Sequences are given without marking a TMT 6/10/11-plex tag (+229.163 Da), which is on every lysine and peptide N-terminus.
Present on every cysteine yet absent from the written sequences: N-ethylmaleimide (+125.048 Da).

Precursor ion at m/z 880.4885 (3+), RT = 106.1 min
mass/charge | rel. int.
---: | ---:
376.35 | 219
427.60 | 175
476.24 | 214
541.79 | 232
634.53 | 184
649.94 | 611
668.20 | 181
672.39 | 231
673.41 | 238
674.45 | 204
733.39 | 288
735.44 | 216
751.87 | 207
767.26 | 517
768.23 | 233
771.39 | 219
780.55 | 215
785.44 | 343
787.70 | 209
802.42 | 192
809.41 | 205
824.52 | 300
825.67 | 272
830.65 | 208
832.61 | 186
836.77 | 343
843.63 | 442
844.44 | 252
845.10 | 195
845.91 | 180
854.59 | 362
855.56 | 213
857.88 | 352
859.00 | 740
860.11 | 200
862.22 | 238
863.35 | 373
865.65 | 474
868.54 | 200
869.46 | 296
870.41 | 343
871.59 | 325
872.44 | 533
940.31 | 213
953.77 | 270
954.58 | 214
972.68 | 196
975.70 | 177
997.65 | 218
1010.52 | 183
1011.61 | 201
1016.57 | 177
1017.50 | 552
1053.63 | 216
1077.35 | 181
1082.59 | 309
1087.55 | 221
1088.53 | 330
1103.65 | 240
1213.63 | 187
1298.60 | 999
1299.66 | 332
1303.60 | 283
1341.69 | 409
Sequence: NQTVLSPLMQPLAFHSLVMQR
Assignment confidence: 0.99
Lower-ranked matches: -
Formula: C115[13C]4H196N31[15N]O31S2
Calculated monoisotopic mass: 2638.4290 Da
Bonds covered: 12 of 20
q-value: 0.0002
Species: Mus musculus
Residues whose order the peaks leave open: N1-V4, P7-L8, P11-L12, L17-V18, M19-R21
Peak annotations: 1298.60 (y11+), 649.94 (y11++), 1017.50 (y8+), 872.44 (b6+), 1341.69 (b10+), 785.44 (b5+), 870.41 (y7+), 1299.66 (y11+ iso1), 1088.53 (y9+), 1082.59 (b8+), 733.39 (y6+), 1103.65 (b18++), 672.39 (b4+), 997.65 (b16++), 1213.63 (b9+)

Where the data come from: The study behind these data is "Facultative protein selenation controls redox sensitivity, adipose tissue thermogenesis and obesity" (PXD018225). Sample species: Mus musculus. The study developed a mass spectrometric method to detect selenium incorporated into proteins in place of sulfur, focusing on thermogenic adipose tissue in mice. It examined facultative selenocysteine incorporation at cysteine sites such as UCP1 C253 and the effect of dietary selenium supplementation. Proteins were subjected to digestion with trypsin. Instrument: LTQ Orbitrap Velos; fragmentation: CID. Fragment tolerance: 0.5 m/z.